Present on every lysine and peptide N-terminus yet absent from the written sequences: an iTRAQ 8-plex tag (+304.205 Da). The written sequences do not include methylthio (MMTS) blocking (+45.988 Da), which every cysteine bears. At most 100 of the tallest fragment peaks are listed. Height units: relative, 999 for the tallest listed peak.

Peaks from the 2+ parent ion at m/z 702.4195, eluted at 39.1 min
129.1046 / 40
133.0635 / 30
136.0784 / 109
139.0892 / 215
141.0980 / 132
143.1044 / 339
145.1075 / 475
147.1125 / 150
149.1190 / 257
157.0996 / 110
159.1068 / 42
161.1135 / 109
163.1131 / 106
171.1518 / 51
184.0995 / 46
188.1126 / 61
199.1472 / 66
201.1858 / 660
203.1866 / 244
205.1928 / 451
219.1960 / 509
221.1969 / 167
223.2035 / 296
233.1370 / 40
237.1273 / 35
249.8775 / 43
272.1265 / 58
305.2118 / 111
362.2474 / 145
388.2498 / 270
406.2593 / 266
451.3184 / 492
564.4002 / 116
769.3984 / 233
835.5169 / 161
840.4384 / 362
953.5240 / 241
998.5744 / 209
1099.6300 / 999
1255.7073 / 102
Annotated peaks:
451.3184 → y(1)
564.4002 → y(2)
835.5169 → y(5)
998.5744 → y(6)
406.2593 → b(1)
769.3984 → b(4)
840.4384 → b(5)
953.5240 → b(6)
305.2118 → cleaved tag
ID: TYAEAIK - 98%
Modifications: only the fixed ones | Calculated monoisotopic mass: 1402.8281 Da | Matched intensity: 26% | Bond coverage: 5 of 6 | Residues the ladder does not order: A3-E4

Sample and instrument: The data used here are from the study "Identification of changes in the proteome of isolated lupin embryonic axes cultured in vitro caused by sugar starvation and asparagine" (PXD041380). Species in the dataset: Lupinus albus and Lupinus mutabilis. The enzyme used for digestion was trypsin. What were the spectra measured on? Q Exactive.